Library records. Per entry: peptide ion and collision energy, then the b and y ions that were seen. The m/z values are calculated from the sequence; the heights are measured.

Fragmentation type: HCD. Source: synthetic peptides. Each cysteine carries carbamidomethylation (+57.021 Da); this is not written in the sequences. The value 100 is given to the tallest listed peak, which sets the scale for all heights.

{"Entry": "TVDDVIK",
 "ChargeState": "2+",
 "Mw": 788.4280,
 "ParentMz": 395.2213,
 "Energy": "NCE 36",
 "msms": [[147.113, 100, "y1"], [201.123, 26, "b2"], [260.197, 97, "y2"], [316.150, 2, "b3"], [359.265, 21, "y3"], [431.177, 5, "b4"], [474.292, 15, "y4"], [589.319, 53, "y5"], [688.388, 10, "y6"]]}

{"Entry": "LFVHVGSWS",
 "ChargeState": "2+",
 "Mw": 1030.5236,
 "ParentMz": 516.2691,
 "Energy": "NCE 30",
 "msms": [[106.050, 100, "y1"], [261.160, 50, "b2"], [292.129, 25, "y2"], [436.183, 4, "y4"], [463.748, 13, "b8(2+)"], [497.287, 44, "b4"], [535.251, 14, "y5"], [596.355, 52, "b5"], [653.377, 29, "b6"], [672.310, 17, "y6"], [740.409, 90, "b7"], [771.378, 77, "y7"], [918.447, 41, "y8"], [926.488, 20, "b8"]]}

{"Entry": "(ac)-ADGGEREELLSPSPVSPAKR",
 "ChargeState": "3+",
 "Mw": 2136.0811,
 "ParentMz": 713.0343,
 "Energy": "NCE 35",
 "msms": [[175.119, 17, "y1"], [229.082, 4, "b2"], [279.672, 7, "y5(2+)"], [286.103, 3, "b3"], [377.732, 73, "y7(2+)"], [421.248, 14, "y8(2+)"], [443.681, 3, "b8(2+)"], [469.775, 15, "y9(2+)"], [471.304, 27, "y4"], [513.291, 8, "y10(2+)"], [558.336, 53, "y5"], [600.281, 4, "b11(2+)"], [628.269, 4, "b6"], [657.404, 17, "y6"], [754.457, 100, "y7"], [757.311, 5, "b7"], [841.489, 39, "y8"], [886.354, 58, "b8"], [938.542, 82, "y9"], [999.438, 79, "b9"], [1025.574, 25, "y10"], [1112.522, 38, "b10"], [1138.658, 4, "y11"], [1199.554, 39, "b11"], [1383.639, 6, "b13"]]}

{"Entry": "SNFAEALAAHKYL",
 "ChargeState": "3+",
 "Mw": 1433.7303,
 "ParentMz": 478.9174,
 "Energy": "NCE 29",
 "msms": [[132.102, 58, "y1"], [202.082, 100, "b2"], [280.663, 5, "y4(2+)"], [295.165, 52, "y2"], [316.182, 5, "y5(2+)"], [349.151, 14, "b3"], [351.700, 14, "y6(2+)"], [408.242, 37, "y7(2+)"], [423.260, 26, "y3"], [443.761, 37, "y8(2+)"], [508.282, 58, "y9(2+)"], [543.801, 64, "y10(2+)"], [560.319, 27, "y4"], [617.335, 52, "y11(2+)"], [631.356, 25, "y5"], [674.356, 5, "y12(2+)"], [702.393, 48, "y6"], [815.477, 25, "y7"], [886.515, 18, "y8"], [1015.557, 14, "y9"], [1086.594, 6, "y10"]]}

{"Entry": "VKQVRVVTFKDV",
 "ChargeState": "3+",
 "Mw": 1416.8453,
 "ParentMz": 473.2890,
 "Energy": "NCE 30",
 "msms": [[118.086, 20, "y1"], [228.171, 20, "b2"], [233.113, 27, "y2"], [306.203, 5, "b5(2+)"], [355.737, 5, "b6(2+)"], [356.229, 12, "b3"], [361.208, 16, "y3"], [455.795, 3, "b8(2+)"], [482.285, 3, "y8(2+)"], [508.277, 6, "y4"], [531.819, 18, "y9(2+)"], [593.377, 7, "b10(2+)"], [595.848, 100, "y10(2+)"], [609.324, 9, "y5"], [650.890, 14, "b11(2+)"], [659.896, 70, "y11(2+)"], [710.467, 6, "b6"], [1057.652, 8, "b9"]]}

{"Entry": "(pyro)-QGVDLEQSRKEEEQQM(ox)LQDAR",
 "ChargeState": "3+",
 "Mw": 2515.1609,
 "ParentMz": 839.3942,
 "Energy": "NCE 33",
 "msms": [[169.061, 1, "b2"], [175.119, 11, "y1"], [246.156, 100, "y2"], [268.129, 14, "b3"], [361.183, 9, "y3"], [383.156, 61, "b4"], [489.242, 10, "y4"], [496.240, 11, "b5"], [602.326, 14, "y5"], [625.283, 4, "b6"], [627.310, 6, "b11(2+)"], [691.831, 4, "b12(2+)"], [749.361, 6, "y6"], [756.352, 4, "b13(2+)"], [820.382, 4, "b14(2+)"], [838.905, 1, "y13(2+)"], [877.420, 4, "y7"], [882.421, 3, "y14(2+)"], [884.411, 2, "b15(2+)"], [946.450, 4, "y15(2+)"], [996.474, 2, "b9"], [1005.478, 2, "y8"], [1010.971, 4, "y16(2+)"], [1014.471, 1, "b17(2+)"], [1067.513, 1, "y17(2+)"], [1124.569, 2, "b10"], [1136.013, 2, "b19(2+)"], [1253.612, 1, "b11"], [1382.655, 1, "b12"], [1511.697, 2, "b13"]]}

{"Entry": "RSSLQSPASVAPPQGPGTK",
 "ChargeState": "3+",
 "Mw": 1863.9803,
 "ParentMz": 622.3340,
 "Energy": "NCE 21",
 "msms": [[378.704, 2, "b7(2+)"], [391.214, 38, "y8(2+)"], [414.222, 6, "b8(2+)"], [426.732, 12, "y9(2+)"], [444.257, 1, "b4"], [457.738, 11, "b9(2+)"], [459.256, 2, "y5"], [476.267, 1, "y10(2+)"], [507.272, 17, "b10(2+)"], [519.783, 1, "y11(2+)"], [542.791, 46, "b11(2+)"], [572.315, 5, "b5"], [591.317, 2, "b12(2+)"], [603.828, 4, "y13(2+)"], [659.347, 8, "b6"], [684.367, 7, "y7"], [781.420, 100, "y8"], [827.437, 6, "b8"], [852.457, 20, "y9"], [914.469, 8, "b9"], [951.526, 2, "y10"], [1013.537, 7, "b10"], [1038.558, 2, "y11"], [1084.575, 12, "b11"]]}

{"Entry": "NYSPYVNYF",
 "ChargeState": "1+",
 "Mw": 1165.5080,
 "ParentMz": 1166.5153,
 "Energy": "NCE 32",
 "msms": [[166.086, 1, "y1"], [278.114, 100, "b2"], [329.150, 19, "y2"], [365.146, 33, "b3"], [443.193, 4, "y3"], [462.198, 12, "b4"], [542.261, 2, "y4"], [625.262, 8, "b5"], [724.330, 17, "b6"], [802.377, 12, "y6"], [1001.436, 2, "b8"]]}

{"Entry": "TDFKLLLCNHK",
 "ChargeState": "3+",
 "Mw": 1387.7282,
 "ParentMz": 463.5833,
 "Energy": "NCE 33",
 "msms": [[147.113, 20, "y1"], [217.082, 55, "b2"], [279.626, 7, "y4(2+)"], [284.172, 35, "y2"], [336.168, 10, "y5(2+)"], [364.150, 10, "b3"], [392.710, 9, "y6(2+)"], [398.215, 27, "y3"], [449.252, 17, "y7(2+)"], [492.245, 8, "b4"], [496.268, 2, "b8(2+)"], [513.300, 46, "y8(2+)"], [558.245, 97, "y4"], [586.834, 47, "y9(2+)"], [605.329, 36, "b5"], [644.348, 32, "y10(2+)"], [671.329, 100, "y5"], [718.413, 22, "b6"], [784.413, 75, "y6"], [831.497, 2, "b7"], [897.497, 85, "y7"], [1025.592, 6, "y8"]]}

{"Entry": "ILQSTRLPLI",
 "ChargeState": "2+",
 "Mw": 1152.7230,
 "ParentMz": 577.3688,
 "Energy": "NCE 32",
 "msms": [[132.102, 7, "y1"], [227.175, 20, "b2"], [245.186, 3, "y2"], [342.239, 11, "y3"], [350.211, 3, "b6(2+)"], [355.234, 3, "b3"], [406.753, 1, "b7(2+)"], [455.279, 27, "b8(2+)"], [511.821, 2, "b9(2+)"], [611.424, 4, "y5"], [699.415, 11, "b6"], [712.472, 12, "y6"], [799.504, 76, "y7"], [812.499, 13, "b7"], [909.552, 12, "b8"], [927.562, 100, "y8"], [1022.636, 6, "b9"], [1040.646, 18, "y9"]]}

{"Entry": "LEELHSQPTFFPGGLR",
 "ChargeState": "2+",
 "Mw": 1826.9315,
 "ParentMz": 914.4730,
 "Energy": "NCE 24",
 "msms": [[372.177, 33, "b3"], [499.299, 50, "y5"], [622.320, 50, "b5"], [646.367, 17, "y6"], [672.346, 17, "y12(2+)"], [709.352, 33, "b6"], [837.410, 67, "b7"], [991.536, 100, "y9"], [1206.627, 33, "y11"]]}

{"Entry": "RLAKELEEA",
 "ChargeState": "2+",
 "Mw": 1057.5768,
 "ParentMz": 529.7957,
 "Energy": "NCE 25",
 "msms": [[219.098, 13, "y2"], [270.192, 3, "b2"], [341.230, 7, "b3"], [348.140, 5, "y3"], [356.229, 6, "b6(2+)"], [420.751, 31, "b7(2+)"], [461.224, 4, "y4"], [469.325, 10, "b4"], [485.272, 100, "b8(2+)"], [590.267, 2, "y5"], [598.367, 15, "b5"], [711.451, 23, "b6"], [718.362, 1, "y6"], [840.494, 33, "b7"]]}

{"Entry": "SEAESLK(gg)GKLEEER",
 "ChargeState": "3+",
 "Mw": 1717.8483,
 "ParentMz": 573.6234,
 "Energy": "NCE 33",
 "msms": [[175.119, 18, "y1"], [217.082, 67, "b2"], [288.119, 25, "b3"], [304.162, 20, "y2"], [402.217, 2, "y6(2+)"], [417.162, 1, "b4"], [430.727, 5, "y7(2+)"], [433.204, 10, "y3"], [551.796, 40, "y8(2+)"], [562.247, 15, "y4"], [579.312, 1, "b10(2+)"], [608.338, 25, "y9(2+)"], [651.854, 66, "y10(2+)"], [675.331, 25, "y5"], [716.376, 35, "y11(2+)"], [751.894, 100, "y12(2+)"], [803.426, 11, "y6"], [816.415, 5, "y13(2+)"], [860.447, 63, "y7"], [1102.585, 15, "y8"], [1215.669, 3, "y9"], [1302.701, 3, "y10"]]}